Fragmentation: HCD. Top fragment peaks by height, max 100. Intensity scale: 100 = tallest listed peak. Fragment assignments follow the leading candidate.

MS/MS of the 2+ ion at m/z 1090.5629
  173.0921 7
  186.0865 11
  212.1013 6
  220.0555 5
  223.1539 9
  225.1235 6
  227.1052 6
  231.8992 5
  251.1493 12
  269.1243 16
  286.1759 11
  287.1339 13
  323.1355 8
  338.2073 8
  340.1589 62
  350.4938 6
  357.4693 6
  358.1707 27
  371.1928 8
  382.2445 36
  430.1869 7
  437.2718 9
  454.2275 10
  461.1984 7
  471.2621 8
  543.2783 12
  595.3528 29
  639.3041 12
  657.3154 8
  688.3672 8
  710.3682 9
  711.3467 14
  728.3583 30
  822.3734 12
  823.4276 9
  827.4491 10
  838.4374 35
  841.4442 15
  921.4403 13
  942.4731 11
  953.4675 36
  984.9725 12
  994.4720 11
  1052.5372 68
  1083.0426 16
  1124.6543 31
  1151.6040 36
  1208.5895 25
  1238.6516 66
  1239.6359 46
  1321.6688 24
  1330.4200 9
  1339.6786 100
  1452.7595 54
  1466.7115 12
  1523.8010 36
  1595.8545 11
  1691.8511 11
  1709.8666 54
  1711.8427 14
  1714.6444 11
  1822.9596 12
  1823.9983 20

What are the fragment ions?
173.0921 → internal TA
186.0865 → b2
223.1539 → internal HI-28
251.1493 → internal HI
269.1243 → b3-18
286.1759 → internal TAI
287.1339 → b3
340.1589 → b4-18
358.1707 → b4
371.1928 → internal AIDA
382.2445 → y3
454.2275 → b5-17
471.2621 → b5
595.3528 → y6
639.3041 → b7-18
657.3154 → b7
728.3583 → b8
823.4276 → b9-18
838.4374 → y8
841.4442 → b9
942.4731 → b10
953.4675 → y9
1052.5372 → y10
1151.6040 → y11
1238.6516 → y12
1321.6688 → y13-18
1339.6786 → y13
1452.7595 → y14
1523.8010 → y15
1691.8511 → y17-18
1709.8666 → y17
1822.9596 → y18

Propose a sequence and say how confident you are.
{"GQTAIDAALTSVVDQDGGVHIL": "99%"}

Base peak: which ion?
Ion: y13. m/z: 1339.6786. Corresponds to the last 13 residues (TSVVDQDGGVHIL), charge 1+.